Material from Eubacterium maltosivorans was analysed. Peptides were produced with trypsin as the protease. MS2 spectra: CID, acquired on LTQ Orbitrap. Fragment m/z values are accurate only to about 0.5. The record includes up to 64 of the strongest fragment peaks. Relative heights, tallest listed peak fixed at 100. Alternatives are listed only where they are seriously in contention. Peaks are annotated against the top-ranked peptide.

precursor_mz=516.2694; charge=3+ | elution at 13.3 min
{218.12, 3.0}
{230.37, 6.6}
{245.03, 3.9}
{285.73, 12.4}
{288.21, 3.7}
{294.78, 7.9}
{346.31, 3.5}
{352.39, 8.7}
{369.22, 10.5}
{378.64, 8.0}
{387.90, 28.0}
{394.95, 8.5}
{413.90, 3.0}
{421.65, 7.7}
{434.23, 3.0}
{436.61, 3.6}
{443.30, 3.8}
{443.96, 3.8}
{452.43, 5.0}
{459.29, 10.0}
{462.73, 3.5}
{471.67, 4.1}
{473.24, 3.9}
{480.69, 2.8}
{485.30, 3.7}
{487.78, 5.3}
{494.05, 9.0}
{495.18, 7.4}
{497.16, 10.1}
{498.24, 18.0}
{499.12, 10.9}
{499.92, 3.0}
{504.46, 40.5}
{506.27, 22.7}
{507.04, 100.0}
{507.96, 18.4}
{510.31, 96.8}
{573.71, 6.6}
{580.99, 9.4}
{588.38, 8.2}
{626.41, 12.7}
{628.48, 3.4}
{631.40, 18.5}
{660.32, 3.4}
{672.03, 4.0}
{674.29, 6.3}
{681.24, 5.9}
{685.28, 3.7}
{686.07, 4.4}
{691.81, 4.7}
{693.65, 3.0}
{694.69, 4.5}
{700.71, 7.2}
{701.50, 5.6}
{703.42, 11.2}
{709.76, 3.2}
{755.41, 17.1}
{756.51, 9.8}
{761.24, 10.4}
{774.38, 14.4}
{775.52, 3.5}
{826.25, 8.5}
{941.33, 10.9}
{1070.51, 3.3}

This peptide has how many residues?
The peptide has 14 residues.

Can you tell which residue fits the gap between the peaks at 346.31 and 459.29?
The gap comes to 112.98. The residue that fits is leucine or isoleucine (L/I), residue mass 113.08.

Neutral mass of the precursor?
1545.786 Da, where the mass equals 3 times (m/z − 1.00728).

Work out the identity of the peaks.
218.12: y2, 346.31: y3, 352.39: y6^2+, 369.22: b4-18, 387.90: y7^2+, 452.43: y8^2+, 459.29: y4, 497.16: b5-18, 498.24: b5-17, 510.31: parent-18^3+, 580.99: y10^2+, 588.38: y5, 626.41: b6-18, 631.40: y11^2+, 685.28: y6-18, 703.42: y6, 755.41: b7-18, 756.51: b7-18 isotope, 774.38: y7, 775.52: y7 isotope, 941.33: b9-18

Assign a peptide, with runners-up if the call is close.
EGVTKEEADEIKAK, 99%

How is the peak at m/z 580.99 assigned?
The peak at m/z 580.99 is y10^2+: the last 10 residues (KEEADEIKAK), charge 2+.